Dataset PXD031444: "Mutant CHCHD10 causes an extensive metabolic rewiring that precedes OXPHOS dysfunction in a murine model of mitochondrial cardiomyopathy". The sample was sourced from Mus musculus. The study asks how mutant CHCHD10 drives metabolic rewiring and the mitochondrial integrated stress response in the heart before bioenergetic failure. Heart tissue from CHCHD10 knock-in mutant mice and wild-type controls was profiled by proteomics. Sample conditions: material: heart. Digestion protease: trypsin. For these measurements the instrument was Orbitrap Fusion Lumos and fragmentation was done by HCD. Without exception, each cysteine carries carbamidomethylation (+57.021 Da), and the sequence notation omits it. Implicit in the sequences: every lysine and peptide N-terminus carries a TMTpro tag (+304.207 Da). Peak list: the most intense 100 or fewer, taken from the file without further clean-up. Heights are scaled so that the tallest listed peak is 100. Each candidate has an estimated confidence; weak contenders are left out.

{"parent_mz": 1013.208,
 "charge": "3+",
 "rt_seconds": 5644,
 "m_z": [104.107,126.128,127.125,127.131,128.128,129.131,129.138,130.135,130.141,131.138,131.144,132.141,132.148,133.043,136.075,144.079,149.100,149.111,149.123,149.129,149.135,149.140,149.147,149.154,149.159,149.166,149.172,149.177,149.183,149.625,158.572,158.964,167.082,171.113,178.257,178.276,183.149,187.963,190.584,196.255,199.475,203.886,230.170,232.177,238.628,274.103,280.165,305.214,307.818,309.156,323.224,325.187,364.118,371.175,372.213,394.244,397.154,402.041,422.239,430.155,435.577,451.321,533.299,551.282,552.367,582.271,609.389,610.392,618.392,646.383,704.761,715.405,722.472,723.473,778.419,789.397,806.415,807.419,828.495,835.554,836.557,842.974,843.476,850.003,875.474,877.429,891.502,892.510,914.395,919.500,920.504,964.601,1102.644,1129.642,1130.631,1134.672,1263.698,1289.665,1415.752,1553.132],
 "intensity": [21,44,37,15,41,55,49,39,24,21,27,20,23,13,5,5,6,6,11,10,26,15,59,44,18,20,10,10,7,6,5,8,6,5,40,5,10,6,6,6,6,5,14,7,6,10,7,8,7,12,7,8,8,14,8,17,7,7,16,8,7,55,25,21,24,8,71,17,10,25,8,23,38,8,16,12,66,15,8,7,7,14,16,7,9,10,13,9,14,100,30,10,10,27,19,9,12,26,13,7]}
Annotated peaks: 919.500 (b5), 609.389 (y3), 806.415 (b4), 451.321 (y1), 129.131 (reporter ion), 129.138 (reporter ion), 126.128 (reporter ion), 128.128 (reporter ion), 130.135 (reporter ion), 722.472 (y4), 127.125 (reporter ion), 920.504 (b5 iso1), 1129.642 (b7), 131.144 (reporter ion), 1289.665 (b8), 533.299 (b2), 646.383 (b3), 552.367 (y2), 130.141 (reporter ion), 132.148 (reporter ion), 551.282 (internal PPNIE), 131.138 (reporter ion), 132.141 (reporter ion), 610.392 (y3 iso1), 422.239 (internal PPNI), 778.419 (a4), 127.131 (reporter ion), 807.419 (b4 iso1), 371.175 (internal CLP), 133.043 (imm(C(cam))), 891.502 (a5), 309.156 (internal PPN), 789.397 (b4-NH3), 964.601 (y6), 618.392 (a3), 892.510 (a5 iso1), 1134.672 (y8-CH4SO), 364.118 (internal ESM(+15.99)), 325.187 (internal PNI), 723.473 (y4 iso1), 305.214 (whole tag), 836.557 (y5 iso1), 835.554 (y5)
Matches:
* NNLCLPICPPNIESM(+15.99)EILGTK (near certain)
Modifications: oxidation on M15
Elemental formula: C119[13C]14H223N29[15N]4O40S3
Monoisotopic mass: 3036.5943 Da
Intensity explained: 62%
Bonds covered: 12 of 20
Measured neutral mass: 3036.602 Da
Residues whose order the peaks leave open: N1-N2, P6-I7, P9-M15